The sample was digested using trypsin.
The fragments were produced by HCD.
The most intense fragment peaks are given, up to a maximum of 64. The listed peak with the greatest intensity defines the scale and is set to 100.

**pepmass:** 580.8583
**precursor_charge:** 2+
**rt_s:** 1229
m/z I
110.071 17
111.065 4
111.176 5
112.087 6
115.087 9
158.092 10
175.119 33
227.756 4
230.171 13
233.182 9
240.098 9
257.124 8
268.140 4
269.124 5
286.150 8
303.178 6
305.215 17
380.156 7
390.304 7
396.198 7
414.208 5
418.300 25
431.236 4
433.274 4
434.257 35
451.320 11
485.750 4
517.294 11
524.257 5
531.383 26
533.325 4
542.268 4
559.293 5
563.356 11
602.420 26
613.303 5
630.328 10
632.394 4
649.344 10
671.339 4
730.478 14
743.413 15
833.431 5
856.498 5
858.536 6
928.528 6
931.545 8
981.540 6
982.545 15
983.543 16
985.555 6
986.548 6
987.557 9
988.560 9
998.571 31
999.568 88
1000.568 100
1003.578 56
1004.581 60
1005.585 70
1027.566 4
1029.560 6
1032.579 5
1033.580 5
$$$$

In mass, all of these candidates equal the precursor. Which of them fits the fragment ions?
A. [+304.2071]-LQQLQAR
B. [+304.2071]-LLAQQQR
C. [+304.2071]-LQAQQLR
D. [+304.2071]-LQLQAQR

Choose B, [+304.2071]-LLAQQQR. Compare the matched b and y ions: 3 for A, 11 for B, 3 for C and 5 for D.

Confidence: secure, 99%
What each peak is:
R-NH3 immonium 112.087
y1-NH3 158.092
y1 175.119
y2-NH3 286.150
y2 303.178
intact tag 305.215
a1 390.304
y3-NH3 414.208
b1 418.300
y3 431.236
b2 531.383
y4-NH3 542.268
y4 559.293
b3 602.420
y5-NH3 613.303
y5 630.328
b4 730.478
y6 743.413
b5 858.536